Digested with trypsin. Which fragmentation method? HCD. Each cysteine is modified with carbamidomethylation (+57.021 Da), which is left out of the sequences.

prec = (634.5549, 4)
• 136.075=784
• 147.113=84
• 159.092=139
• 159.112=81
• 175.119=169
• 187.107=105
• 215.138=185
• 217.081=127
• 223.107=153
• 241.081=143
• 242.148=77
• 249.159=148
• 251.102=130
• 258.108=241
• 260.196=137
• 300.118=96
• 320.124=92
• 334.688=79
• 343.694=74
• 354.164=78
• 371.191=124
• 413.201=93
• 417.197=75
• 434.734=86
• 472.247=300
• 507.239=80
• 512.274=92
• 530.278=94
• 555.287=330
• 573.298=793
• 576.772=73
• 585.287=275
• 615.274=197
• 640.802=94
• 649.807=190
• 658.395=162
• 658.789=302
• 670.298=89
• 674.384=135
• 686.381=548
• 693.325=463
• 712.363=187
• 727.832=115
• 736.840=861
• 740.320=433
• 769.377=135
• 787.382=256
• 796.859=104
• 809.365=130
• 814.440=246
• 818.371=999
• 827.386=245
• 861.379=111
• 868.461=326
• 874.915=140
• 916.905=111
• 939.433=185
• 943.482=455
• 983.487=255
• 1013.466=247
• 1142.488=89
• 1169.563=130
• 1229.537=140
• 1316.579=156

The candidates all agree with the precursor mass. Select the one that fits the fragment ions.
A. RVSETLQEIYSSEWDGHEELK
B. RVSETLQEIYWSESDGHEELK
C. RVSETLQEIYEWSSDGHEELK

Candidate A, RVSETLQEIYSSEWDGHEELK. For the b and y ions, the match counts are 19 for A, 15 for B and 15 for C.

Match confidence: 99%
Fragment annotation:
136.075 → Y immonium
147.113 → y1
159.092 → W immonium
159.112 → internal-VS-CO
187.107 → internal-VS
215.138 → internal-TL
217.081 → internal-SE
223.107 → internal-YS-CO
242.148 → internal-LQ
251.102 → internal-YS
258.108 → internal-QE
260.196 → y2
334.688 → b6-H2O++
343.694 → b6++
371.191 → internal-LQE
417.197 → internal-VSET
472.247 → b4
507.239 → y8++
555.287 → b5-H2O
573.298 → b5
615.274 → y10++
658.789 → y11++
686.381 → b6
712.363 → y6
740.320 → y12++
796.859 → y13++
814.440 → b7
827.386 → y7
861.379 → y14++
916.905 → y15-NH3++
943.482 → b8
1013.466 → y8
1229.537 → y10
1316.579 → y11